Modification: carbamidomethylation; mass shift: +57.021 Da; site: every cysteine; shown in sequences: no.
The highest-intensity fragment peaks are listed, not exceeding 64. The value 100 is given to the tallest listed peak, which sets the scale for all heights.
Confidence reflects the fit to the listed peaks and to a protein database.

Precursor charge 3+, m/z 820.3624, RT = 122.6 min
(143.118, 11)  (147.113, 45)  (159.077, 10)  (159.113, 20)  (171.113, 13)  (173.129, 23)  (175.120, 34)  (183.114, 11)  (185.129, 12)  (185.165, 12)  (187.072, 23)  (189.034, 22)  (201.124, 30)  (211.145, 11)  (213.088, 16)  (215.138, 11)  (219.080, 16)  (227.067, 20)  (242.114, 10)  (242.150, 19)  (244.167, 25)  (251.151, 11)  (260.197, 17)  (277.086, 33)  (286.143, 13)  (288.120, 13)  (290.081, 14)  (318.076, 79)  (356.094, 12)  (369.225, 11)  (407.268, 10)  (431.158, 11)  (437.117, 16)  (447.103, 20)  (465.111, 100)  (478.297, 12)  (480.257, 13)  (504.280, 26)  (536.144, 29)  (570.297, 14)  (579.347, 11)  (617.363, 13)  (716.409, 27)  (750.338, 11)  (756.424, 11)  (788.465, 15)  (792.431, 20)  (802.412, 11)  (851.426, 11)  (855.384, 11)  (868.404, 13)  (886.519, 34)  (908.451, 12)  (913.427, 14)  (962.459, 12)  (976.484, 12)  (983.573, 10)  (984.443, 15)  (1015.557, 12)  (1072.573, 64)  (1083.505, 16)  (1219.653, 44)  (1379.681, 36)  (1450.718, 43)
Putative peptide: [Formyl]-CEM[Oxidation]ASTGEVACFGEGIHTAFLK (confidence 90%)
Modified residues: formylation on the N-terminus and oxidation on M3; Chemical formula: C104H159N27O36S3; Theoretical neutral mass: 2458.0603 Da; Cleavages seen: 16 of 21; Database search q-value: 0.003; Protein: Carbamoyl-phosphate synthase [ammonia], mitochondrial (Cps1, P07756); Position in protein: 1327-1348; Protein's organism: Rattus norvegicus; Precursor neutral mass: 2458.065 Da
Annotation:
b3 465.111
b2 318.076
y10 1072.573
y1 147.113
y11 1219.653
y13 1450.718
y12 1379.681
y8 886.519
int(EM[Oxidation]) 277.086
b4 536.144
y6 716.409
int(GE) 187.072
b1 189.034
b3-18 447.103
y2 260.197
a3 437.117
int(M[Oxidation]A) 219.080
a2 290.081
int(TGE) 288.120
int(VA) 171.113
y4 478.297
y18^2 962.459
y9 1015.557
int(IH) 251.151
y5 579.347
int(VA-28) 143.118
int(AS) 159.077
y3 407.268

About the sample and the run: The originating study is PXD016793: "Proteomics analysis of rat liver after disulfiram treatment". Species of origin: Rattus norvegicus. Conditions of this sample: strain: Sprague-Dawley; material: liver; treatment: disulfiram; dose: 100 mg/kg body weight; medium: standard diet; time: 12 weeks. Protein cleavage by trypsin. The fragmentation method was HCD, and the measurements were made on Q Exactive.